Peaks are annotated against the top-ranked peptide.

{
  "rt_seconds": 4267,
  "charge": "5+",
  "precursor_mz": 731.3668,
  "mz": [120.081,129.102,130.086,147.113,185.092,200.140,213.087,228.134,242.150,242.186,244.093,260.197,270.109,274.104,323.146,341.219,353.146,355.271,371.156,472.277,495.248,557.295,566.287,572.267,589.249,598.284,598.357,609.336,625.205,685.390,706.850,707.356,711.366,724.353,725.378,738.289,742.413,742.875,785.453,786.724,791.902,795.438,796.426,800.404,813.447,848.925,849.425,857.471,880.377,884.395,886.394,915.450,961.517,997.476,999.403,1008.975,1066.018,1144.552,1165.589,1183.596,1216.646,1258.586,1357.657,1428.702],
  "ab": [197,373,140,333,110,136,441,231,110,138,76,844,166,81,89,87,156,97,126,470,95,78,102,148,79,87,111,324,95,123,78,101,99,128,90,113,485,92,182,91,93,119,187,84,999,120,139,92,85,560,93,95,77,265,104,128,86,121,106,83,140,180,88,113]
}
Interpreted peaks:
| m/z | ion |
|---|---|
| 120.081 | imm(F) |
| 129.102 | y1-18 |
| 130.086 | y1-17 |
| 147.113 | y1 |
| 185.092 | internal PD-28 |
| 200.140 | internal LN-28 |
| 213.087 | internal PD |
| 228.134 | internal LN |
| 242.150 | internal LQ |
| 242.186 | b2 |
| 244.093 | internal QD |
| 260.197 | y2 |
| 270.109 | internal PDG |
| 274.104 | internal DGT |
| 323.146 | internal HGQ |
| 341.219 | internal LNI |
| 355.271 | b3 |
| 371.156 | internal PDGT |
| 472.277 | y4 |
| 598.284 | internal PDGTLN |
| 598.357 | b5 |
| 609.336 | y5 |
| 685.390 | b6 |
| 725.378 | b7-17 |
| 742.413 | b7 |
| 785.453 | a8 |
| 795.438 | b8-18 |
| 796.426 | b8-17 |
| 813.447 | b8 |
| 884.395 | y7 |
| 997.476 | y8 |
| 1008.975 | y17^2+ |
| 1144.552 | y9 |
| 1165.589 | b12-18 |
| 1183.596 | b12 |
| 1258.586 | y10 |
| 1357.657 | y11 |
| 1428.702 | y12 |
Possible identities:
#1 KLLQDSGAPDGTLNIIHGQHEAVNFIC[Carbamidomethyl]DHPDIK: high
Mods: carbamidomethylation on C27
Elemental formula: C159H250N46O51S
Calculated mass: 3651.8104 Da
Precursor mass error: -3.5 ppm
Bonds covered: 18 of 32
Protein's organism: Homo sapiens
Order taken from the database: K1-L2, Q4-D5, P9-T12, L13-I16, H17-E21, C27-D28, P30-D31

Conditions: The sample material stems from Homo sapiens. Sample details: clinical group: histologically normal; time: fetal; material: liver; extract: basic reversed-phase peptide fractionation; method: basic reversed-phase fractionation, LTQ Orbitrap Elite; fraction: 22. Fragment ions were generated by HCD.